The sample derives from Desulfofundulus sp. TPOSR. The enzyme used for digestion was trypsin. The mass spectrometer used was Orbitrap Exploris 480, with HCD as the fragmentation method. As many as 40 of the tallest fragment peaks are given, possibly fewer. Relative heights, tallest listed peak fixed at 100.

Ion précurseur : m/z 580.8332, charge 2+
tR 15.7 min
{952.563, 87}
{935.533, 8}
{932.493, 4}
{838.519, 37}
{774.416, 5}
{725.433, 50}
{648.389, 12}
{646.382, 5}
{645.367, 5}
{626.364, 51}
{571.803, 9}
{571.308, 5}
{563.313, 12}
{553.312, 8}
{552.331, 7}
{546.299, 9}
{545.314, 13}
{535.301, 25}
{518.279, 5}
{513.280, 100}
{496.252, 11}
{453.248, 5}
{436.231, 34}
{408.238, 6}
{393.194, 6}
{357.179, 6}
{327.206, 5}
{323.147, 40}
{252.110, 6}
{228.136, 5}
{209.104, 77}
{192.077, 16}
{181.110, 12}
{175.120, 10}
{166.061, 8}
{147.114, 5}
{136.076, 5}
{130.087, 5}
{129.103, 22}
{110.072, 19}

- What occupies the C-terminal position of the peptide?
  R (arginine).

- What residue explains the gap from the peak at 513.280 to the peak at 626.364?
  Gap: 113.084 | Match: leucine or isoleucine (L/I) | Residue mass: 113.084

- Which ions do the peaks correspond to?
  110.072 = H immonium | 175.120 = y1 | 181.110 = a2 | 209.104 = b2 | 228.136 = NL internal | 252.110 = HN internal | 323.147 = b3 | 327.206 = NLV internal | 408.238 = a4 | 436.231 = b4 | 496.252 = y5-NH3 | 513.280 = y5 | 518.279 = b5-NH3 | 535.301 = b5 | 545.314 = y10++ | 626.364 = y6 | 648.389 = b6 | 725.433 = y7 | 838.519 = y8 | 935.533 = y9-NH3 | 952.563 = y9

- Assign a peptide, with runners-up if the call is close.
  AHNLVIPPSGR (99%)